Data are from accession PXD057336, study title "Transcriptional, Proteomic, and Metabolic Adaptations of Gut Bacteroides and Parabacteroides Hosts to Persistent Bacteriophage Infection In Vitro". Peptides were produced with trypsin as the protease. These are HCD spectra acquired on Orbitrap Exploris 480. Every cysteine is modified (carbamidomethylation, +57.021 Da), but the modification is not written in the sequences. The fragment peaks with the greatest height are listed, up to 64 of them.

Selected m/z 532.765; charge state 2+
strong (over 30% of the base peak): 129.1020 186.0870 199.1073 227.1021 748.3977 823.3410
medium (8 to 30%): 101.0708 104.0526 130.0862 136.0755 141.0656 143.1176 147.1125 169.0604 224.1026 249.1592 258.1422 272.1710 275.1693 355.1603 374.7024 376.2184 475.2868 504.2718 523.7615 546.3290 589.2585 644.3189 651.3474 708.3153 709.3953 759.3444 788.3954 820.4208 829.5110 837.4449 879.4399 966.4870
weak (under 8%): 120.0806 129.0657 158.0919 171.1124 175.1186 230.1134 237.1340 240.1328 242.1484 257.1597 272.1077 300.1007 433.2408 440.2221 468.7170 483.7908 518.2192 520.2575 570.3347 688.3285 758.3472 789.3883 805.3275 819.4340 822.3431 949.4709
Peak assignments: 147.1125 (y1) | 433.2408 (y4) | 504.2718 (y5) | 651.3474 (y6) | 748.3977 (y7) | 374.7024 (y7^2) | 879.4399 (y8) | 440.2221 (y8^2) | 186.0870 (b2) | 129.1020 (y1-18) | 130.0862 (y1-17) | 169.0604 (b2-17) | 300.1007 (b3-17) | 158.0919 (a2) | 523.7615 (precursor-18^2) | 104.0526 (Imm-M) | 120.0806 (Imm-F)
Leading candidate: ANMPFANTAK (confidence 99%)
Mods: none
Molecular formula: C46H73N13O14S
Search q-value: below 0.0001
Measured neutral mass: 1063.515 Da
Order taken from the database: A1-N2, N7-A9